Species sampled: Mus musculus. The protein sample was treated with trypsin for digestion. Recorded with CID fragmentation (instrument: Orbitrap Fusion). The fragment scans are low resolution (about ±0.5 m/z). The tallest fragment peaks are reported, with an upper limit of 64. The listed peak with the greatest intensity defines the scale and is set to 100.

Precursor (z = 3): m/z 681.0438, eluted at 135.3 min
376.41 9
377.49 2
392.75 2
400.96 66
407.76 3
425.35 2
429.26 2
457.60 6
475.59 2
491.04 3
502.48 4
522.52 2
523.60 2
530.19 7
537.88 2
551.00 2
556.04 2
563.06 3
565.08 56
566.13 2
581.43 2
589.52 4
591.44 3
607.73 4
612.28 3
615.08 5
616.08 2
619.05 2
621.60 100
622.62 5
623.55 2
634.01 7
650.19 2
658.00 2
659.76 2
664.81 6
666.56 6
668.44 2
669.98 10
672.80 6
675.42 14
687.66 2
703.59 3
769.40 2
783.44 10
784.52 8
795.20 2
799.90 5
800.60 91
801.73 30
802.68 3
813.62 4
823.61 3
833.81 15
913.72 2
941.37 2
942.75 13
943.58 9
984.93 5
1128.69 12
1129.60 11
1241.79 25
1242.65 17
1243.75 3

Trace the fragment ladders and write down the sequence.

At charge 3+, a precursor m/z of 681.0438 gives a neutral mass of 2040.110 Da.

y series, C-terminal end first, starting from the mass of water plus a proton (19.018):
y1 376.41: +357.39 = K(+229.16)
y2 475.59: +99.18 = V
y3 589.52: +113.93 = N
y4 703.59: +114.07 = N
y5 800.60: +97.01 = P
y6 913.72: +113.12 = L/I
Remaining mass between the last y ion and MH+: 1127.40 = a stretch of undetermined residues

b series, N-terminal residue first, counted from a proton (1.007):
b? 813.62: +812.61 = a stretch of undetermined residues
b? 942.75: +129.13 = E
b? 1128.69: +185.94 = W
b? 1241.79: +113.10 = L/I

The steps fix [gap 812.61]EWLPNNVK[+229.1629], where a mass stands for residues that they leave open. L stands for leucine or isoleucine, which have the same mass.

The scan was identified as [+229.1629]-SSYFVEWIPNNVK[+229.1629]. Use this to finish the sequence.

The gap of 812.61 is [+229.1629]-SSYFV, calculated 812.427.
Whole peptide: calculated 2040.109 Da, measured 2040.110.

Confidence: 0.99
Fragment annotation:
- y_1, 376.41
- y_1 13C, 377.49
- y_5^2+, 400.96
- y_2, 475.59
- b_7^2+, 565.08
- y_3, 589.52
- y_8^2+, 615.08
- b_8^2+, 621.60
- b_9^2+, 669.98
- p-H2O^3+, 675.42
- y_4, 703.59
- y_5, 800.60
- y_5 13C, 801.73
- b_5, 813.62
- b_12^2+, 833.81
- y_6, 913.72
- b_6, 942.75
- b_6 13C, 943.58
- b_7, 1128.69
- b_7 13C, 1129.60
- b_8, 1241.79
- b_8 13C, 1242.65